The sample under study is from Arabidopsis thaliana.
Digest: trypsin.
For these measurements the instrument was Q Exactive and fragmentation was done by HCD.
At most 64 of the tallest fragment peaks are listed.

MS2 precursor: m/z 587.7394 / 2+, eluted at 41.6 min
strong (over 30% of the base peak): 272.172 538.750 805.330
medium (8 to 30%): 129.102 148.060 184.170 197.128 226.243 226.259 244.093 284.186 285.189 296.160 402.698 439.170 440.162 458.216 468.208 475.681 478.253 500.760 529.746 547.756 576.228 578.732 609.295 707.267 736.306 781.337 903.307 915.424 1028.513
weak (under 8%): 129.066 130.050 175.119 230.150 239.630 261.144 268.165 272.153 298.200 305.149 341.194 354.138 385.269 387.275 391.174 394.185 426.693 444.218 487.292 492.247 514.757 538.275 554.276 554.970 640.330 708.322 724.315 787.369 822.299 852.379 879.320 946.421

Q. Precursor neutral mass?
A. 1173.464 Da, the result of (m/z minus 1.00728) times 2.

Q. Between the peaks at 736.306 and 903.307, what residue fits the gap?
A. The difference is 167.001, which corresponds to serine (S) with phosphorylation, residue mass 166.998.

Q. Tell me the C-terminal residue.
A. R, that is, arginine.

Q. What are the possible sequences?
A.
#1 [-17.0265]-QLAGDMHS[+79.9663]PR, probability 99%

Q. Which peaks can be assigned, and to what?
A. AG internal (129.066), y(1)+ (175.119), a(2)+ (197.128), AGD internal (244.093), a(3)+ (268.165), y(2)+ (272.172), b(3)+ (296.160), y(5)-H3PO4++ (305.149), y(3)-H3PO4+ (341.194), y(5)++ (354.138), y(7)-H3PO4++ (391.174), y(8)-H3PO4++ (426.693), y(3)+ (439.170), y(7)++ (440.162), b(5)+ (468.208), y(8)++ (475.681), y(4)-H3PO4+ (478.253), precursor-H3PO4++ (538.750), y(4)+ (576.228), precursor-H2O++ (578.732), y(5)-H3PO4+ (609.295), y(5)+ (707.267), y(6)-H3PO4+ (724.315), b(7)+ (736.306), y(7)-H3PO4+ (781.337), b(8)-H3PO4+ (805.330), y(6)+ (822.299), y(8)-H3PO4+ (852.379), y(7)+ (879.320), b(8)+ (903.307)

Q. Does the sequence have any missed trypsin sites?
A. No.

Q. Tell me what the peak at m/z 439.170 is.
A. m/z 439.170 represents y(3)+, namely the last 3 residues (SPR), charge 1+.